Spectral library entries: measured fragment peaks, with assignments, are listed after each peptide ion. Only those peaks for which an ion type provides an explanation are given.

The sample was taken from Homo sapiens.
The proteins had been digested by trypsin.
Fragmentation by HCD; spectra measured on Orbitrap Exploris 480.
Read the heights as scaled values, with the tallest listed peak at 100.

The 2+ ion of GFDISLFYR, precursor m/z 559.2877
120.081 = 78 (immonium F) / 136.076 = 6 (immonium Y) / 175.119 = 18 (y1) / 177.102 = 100 (a2) / 201.123 = 24 (internal IS) / 205.097 = 42 (b2) / 263.103 = 10 (internal FD) / 316.151 = 3 (internal DIS) / 320.124 = 43 (b3) / 321.156 = 11 (y2-17)
338.182 = 7 (y2) / 348.191 = 4 (internal SLF) / 468.225 = 8 (y3-17) / 485.250 = 16 (y3) / 581.310 = 1 (y4-17) / 598.336 = 19 (y4) / 667.357 = 3 (y5-18) / 668.346 = 2 (y5-17) / 685.367 = 96 (y5) / 798.452 = 36 (y6)
895.469 = 3 (y7-18) / 913.478 = 61 (y7)
Reliability: almost certain

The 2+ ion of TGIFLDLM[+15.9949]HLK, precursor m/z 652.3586
120.081 = 98 (immonium F) / 130.086 = 14 (y1-17) / 131.081 = 16 (a2) / 147.113 = 21 (y1) / 159.076 = 54 (b2) / 233.165 = 64 (internal IF-28) / 251.150 = 20 (internal HL) / 261.160 = 27 (internal IF) / 272.160 = 100 (b3) / 318.181 = 9 (internal GIF)
376.186 = 12 (internal FLD) / 391.233 = 11 (a4) / 397.256 = 47 (y3) / 398.186 = 9 (internal LM[+15.9949]H) / 401.218 = 8 (b4-18) / 419.229 = 17 (b4) / 443.246 = 8 (y7^2) / 480.293 = 13 (y4-64) / 513.212 = 10 (internal DLM[+15.9949]H) / 516.780 = 22 (y8^2)
544.291 = 19 (y4) / 593.377 = 24 (y5-64) / 657.375 = 34 (y5) / 708.404 = 52 (y6-64) / 772.402 = 83 (y6) / 821.488 = 57 (y7-64) / 885.486 = 79 (y7) / 968.556 = 83 (y8-64) / 1014.542 = 4 (y8-18) / 1032.554 = 76 (y8)
1081.641 = 4 (y9-64) / 1145.642 = 3 (y9) / 1202.652 = 1 (y10)
Reliability: almost certain

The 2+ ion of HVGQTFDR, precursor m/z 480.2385
175.119 = 28 (y1) / 209.140 = 80 (a2) / 237.135 = 37 (b2) / 273.119 = 3 (y2-17) / 276.145 = 3 (b3-18) / 287.135 = 3 (internal GQT) / 364.150 = 2 (internal TFD) / 420.187 = 3 (y3-17) / 437.216 = 2 (y3) / 521.235 = 3 (y4-17)
538.262 = 5 (y4) / 649.294 = 1 (y5-17) / 666.323 = 3 (y5) / 705.333 = 2 (y6-18) / 706.315 = 5 (y6-17) / 723.342 = 100 (y6) / 785.358 = 2 (b7) / 804.402 = 1 (y7-18) / 805.383 = 1 (y7-17) / 822.410 = 49 (y7)
Reliability: almost certain